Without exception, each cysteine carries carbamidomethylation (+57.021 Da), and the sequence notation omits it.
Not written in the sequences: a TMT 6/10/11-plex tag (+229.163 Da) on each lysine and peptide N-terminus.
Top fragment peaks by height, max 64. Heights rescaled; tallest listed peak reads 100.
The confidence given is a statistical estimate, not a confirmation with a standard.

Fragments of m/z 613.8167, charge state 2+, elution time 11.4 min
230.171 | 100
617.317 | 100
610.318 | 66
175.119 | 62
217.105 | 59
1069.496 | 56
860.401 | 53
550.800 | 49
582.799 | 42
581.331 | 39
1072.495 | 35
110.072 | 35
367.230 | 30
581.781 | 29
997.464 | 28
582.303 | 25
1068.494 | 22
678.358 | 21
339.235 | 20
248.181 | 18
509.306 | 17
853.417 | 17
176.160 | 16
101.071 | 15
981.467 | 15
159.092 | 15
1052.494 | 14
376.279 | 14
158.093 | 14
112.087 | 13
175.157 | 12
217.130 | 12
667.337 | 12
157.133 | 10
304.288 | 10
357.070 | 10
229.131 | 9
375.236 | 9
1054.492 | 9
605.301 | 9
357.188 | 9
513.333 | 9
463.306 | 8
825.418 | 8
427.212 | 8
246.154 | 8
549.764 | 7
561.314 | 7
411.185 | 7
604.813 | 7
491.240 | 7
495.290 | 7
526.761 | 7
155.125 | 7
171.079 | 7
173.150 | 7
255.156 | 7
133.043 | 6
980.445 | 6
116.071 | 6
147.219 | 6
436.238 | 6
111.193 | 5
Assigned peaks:
230.171: cleaved tag
617.317: y5
610.318: b4
175.119: y1
860.401: y8
110.072: imm H
367.230: b1
339.235: a1
853.417: b6
101.071: imm Q
981.467: b7
159.092: imm W
158.093: y1-NH3
112.087: imm R-NH3
667.337: b5
229.131: y2-NH3
605.301: precursor-NH3 2+
357.188: y3-NH3
825.418: a6
427.212: b6 2+
246.154: y2
604.813: precursor-H2O 2+
491.240: b7 2+
495.290: b3
526.761: b8 2+
Assignment: HGADGWQAR (confidence 0.99)
Calculated mass: 1225.6155 Da
Matched intensity: 50%
Order not shown by the fragments: G2-A3

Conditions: This one is from Rattus norvegicus. Conditions of this sample: material: adenohypophysis; multiplexed conditions: negative control and GnRH (gonadorelin) treated. The digesting enzyme was trypsin. MS2 spectra: HCD, acquired on Q Exactive HF.